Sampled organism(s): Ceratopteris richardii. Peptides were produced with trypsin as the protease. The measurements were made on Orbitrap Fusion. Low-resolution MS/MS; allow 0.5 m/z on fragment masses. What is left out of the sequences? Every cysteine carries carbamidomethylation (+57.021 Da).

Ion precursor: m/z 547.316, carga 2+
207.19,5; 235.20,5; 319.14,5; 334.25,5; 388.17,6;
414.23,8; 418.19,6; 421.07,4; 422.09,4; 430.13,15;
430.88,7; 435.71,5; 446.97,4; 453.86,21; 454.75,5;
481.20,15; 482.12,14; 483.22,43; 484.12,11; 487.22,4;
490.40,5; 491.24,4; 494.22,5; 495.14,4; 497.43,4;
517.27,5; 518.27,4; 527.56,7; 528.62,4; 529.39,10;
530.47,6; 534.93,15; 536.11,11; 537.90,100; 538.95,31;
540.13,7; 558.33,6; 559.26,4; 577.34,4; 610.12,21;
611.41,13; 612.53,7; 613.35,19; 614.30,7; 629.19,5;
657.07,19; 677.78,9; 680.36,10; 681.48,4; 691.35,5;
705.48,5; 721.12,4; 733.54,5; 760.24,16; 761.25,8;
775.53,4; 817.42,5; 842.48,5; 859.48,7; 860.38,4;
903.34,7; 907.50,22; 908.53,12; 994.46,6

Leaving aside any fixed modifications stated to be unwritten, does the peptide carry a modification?
Nope.

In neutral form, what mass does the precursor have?
(m/z − 1.00728) × 2 = 1092.617 Da.

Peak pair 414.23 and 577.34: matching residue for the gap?
For a gap of 163.11, the match is tyrosine (Y), with residue mass 163.06.

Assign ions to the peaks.
319.14 y3, 414.23 b5, 418.19 y4, 517.27 y5, 537.90 precursor-H2O++, 577.34 b6, 680.36 y6, 681.48 y6 M+1, 907.50 y9, 908.53 y9 M+1, 994.46 y10

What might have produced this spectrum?
VSGGLYVVTAK
Estimated probability: 99%

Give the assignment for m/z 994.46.
What appears at m/z 994.46 is y10, namely the last 10 residues (SGGLYVVTAK), charge 1+.